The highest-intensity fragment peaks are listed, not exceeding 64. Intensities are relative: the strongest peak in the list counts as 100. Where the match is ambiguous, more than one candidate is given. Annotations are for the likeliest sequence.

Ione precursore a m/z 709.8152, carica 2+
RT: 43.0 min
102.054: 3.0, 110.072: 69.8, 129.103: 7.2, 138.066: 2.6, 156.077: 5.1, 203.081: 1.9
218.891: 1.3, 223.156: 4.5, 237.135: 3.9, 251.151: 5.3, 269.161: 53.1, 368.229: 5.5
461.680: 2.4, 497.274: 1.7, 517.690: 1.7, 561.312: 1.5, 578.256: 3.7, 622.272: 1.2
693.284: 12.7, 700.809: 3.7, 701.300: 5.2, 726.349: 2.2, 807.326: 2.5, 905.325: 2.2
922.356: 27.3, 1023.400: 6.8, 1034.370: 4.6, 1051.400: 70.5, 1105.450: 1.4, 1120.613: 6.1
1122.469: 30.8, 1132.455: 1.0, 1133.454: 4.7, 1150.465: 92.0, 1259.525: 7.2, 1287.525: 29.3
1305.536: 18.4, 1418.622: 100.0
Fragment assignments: [(269.161, "y2 +HI"), (368.229, "y3 +V"), (497.274, "y4 +E"), (726.349, "y6 +ND"), (578.256, "b4"), (693.284, "b5 +D"), (807.326, "b6 +N"), (922.356, "b7 +D"), (461.680, "b7++"), (1051.400, "b8 +E"), (1150.465, "b9 +V"), (1287.525, "b10 +H"), (251.151, "y2-H2O"), (905.325, "b7-NH3"), (1034.370, "b8-NH3"), (517.690, "b8-NH3++"), (1132.455, "b9-H2O"), (1023.400, "a8"), (1122.469, "a9"), (1259.525, "a10"), (700.809, "parent-H2O++"), (701.300, "parent-NH3++"), (1418.622, "parent"), (237.135, "internal VH"), (102.054, "imm. E"), (110.072, "imm. H")]
Peptide matches: {"REYEDNDEVHI": 0.99}
Formula: C59H87N17O24
Explained intensity: 91%
Bonds covered: 7 of 10
Protein match: Cleavage and polyadenylation specificity factor subunit 3 (CPSF3, Q9UKF6)
Species: Homo sapiens
Precursor neutral mass: 1417.616 Da

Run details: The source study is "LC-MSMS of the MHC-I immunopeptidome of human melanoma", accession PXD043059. The sample analysed here came from Homo sapiens. The sample: extract: MHC class I immunoprecipitated peptides. Digestion enzyme: none used. The measurements were made on orbitrap.